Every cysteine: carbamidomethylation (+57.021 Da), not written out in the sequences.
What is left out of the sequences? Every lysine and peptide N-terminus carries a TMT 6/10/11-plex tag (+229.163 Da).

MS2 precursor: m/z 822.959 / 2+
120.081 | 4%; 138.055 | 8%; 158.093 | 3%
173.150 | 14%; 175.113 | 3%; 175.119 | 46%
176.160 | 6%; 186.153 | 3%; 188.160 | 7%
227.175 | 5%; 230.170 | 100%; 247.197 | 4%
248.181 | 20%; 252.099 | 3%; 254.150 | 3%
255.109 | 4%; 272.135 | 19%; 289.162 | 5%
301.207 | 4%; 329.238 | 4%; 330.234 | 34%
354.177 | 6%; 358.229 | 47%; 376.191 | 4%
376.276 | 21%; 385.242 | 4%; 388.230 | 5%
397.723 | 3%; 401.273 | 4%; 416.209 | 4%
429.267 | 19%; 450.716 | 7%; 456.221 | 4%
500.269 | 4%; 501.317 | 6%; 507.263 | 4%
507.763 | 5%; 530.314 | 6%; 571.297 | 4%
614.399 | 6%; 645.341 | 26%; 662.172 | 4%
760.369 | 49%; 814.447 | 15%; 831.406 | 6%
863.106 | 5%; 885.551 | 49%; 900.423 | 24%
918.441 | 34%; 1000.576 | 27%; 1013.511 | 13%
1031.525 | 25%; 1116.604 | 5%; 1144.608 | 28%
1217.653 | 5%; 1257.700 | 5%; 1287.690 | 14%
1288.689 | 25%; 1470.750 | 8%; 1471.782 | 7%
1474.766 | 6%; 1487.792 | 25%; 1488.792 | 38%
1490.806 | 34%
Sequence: QATDDASLLIVNR (prob. 0.99)
Formula: C67[13C]4H122N19[15N]O24
Bond coverage: 12 of 12
Protein match: E3 ubiquitin-protein ligase BRE1A (RNF20, Q5VTR2)
Residues: 83-95
Species: Homo sapiens
Peak assignments: [(158.09, "y1-NH3"), (175.12, "y1"), (227.18, "LL internal"), (230.17, "tag ion"), (272.14, "y2-NH3"), (289.16, "y2"), (330.23, "a1"), (358.23, "b1"), (385.24, "ASLL internal"), (388.23, "y3"), (401.27, "a2"), (429.27, "b2"), (501.32, "y4"), (530.31, "b3"), (614.40, "y5"), (645.34, "b4"), (760.37, "b5"), (814.45, "precursor-NH3++"), (831.41, "b6"), (885.55, "y8"), (900.42, "b7-H2O"), (918.44, "b7"), (1000.58, "y9"), (1013.51, "b8-H2O"), (1031.53, "b8"), (1116.60, "a9"), (1144.61, "b9"), (1257.70, "b10"), (1287.69, "y12")]

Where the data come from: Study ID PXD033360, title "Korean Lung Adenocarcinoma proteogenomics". The sample under study is from Homo sapiens. The sample: material: lung tissue; clinical group: never-smoker lung adenocarcinoma without EGFR or ALK alteration; extract: tryptic peptides, high-pH reversed-phase fraction, global proteome; fraction: 4. Protein cleavage by trypsin. Acquisition details: instrument Q Exactive, fragmentation HCD.